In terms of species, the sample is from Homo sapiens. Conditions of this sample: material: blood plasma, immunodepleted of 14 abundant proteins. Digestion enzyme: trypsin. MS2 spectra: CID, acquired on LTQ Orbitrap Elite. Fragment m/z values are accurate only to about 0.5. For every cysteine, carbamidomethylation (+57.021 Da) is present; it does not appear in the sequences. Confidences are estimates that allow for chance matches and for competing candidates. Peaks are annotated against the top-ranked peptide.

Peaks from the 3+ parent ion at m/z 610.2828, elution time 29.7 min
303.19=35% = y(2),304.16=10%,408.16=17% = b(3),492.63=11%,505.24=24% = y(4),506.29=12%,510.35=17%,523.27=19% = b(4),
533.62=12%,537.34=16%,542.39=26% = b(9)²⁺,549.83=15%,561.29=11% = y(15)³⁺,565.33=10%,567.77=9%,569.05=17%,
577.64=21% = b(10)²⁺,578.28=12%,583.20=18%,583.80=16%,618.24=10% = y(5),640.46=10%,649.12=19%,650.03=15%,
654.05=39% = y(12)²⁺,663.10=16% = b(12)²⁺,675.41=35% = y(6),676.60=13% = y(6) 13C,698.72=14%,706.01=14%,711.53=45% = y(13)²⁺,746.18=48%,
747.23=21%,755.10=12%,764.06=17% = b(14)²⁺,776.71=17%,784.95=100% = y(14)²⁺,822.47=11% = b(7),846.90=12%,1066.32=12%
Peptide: M(+15.99)LFDKNGNM(+15.99)AGISDQR
Match confidence: very strong, 99%
PTMs: oxidation on M1 and oxidation on M9
Molecular formula: C74H121N23O27S2
Calculated monoisotopic mass: 1827.8244 Da
Mass error: +1.2 ppm
Intensity explained: 54%
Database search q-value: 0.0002
Protein's organism: Homo sapiens
Order taken from the database: K5-G7, N8-M9, S13-D14, Q15-R16